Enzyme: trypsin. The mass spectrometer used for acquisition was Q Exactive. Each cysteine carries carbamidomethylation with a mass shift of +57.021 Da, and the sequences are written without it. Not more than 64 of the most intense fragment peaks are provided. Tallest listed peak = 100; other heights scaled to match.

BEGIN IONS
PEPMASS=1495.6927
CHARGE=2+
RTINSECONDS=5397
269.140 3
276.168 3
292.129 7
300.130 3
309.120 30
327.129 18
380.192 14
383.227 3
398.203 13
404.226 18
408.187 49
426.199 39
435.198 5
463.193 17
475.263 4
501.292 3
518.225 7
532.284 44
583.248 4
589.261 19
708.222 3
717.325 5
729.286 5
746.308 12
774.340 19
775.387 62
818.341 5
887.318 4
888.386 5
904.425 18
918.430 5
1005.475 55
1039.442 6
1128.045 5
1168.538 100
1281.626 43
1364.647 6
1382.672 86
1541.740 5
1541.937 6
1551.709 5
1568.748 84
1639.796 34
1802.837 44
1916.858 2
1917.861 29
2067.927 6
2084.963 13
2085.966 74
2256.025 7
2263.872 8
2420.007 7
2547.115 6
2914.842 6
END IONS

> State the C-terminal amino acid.
R (arginine).

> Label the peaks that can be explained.
276.17	y2
292.13	internal YQ
300.13	internal QGN
327.13	b4-NH3
404.23	y4
426.20	b5-NH3
463.19	internal YQGN
475.26	y5
518.23	internal PADYA
532.28	y6
589.26	b6-NH3
717.33	b7-NH3
774.34	b8-NH3
775.39	y8
888.39	b9-NH3
904.43	y9
1005.48	y10
1168.54	y11
1281.63	y12
1382.67	y13
1568.75	y14
1639.80	y15
1802.84	y16
1917.86	y17
2085.97	y19

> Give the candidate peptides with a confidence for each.
ANGTVYQGNPADYAWTLYTEGWGAGATR
P(correct): 0.98

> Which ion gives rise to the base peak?
m/z 1168.538 is due to y11, that is, the last 11 residues (YTEGWGAGATR), charge 1+.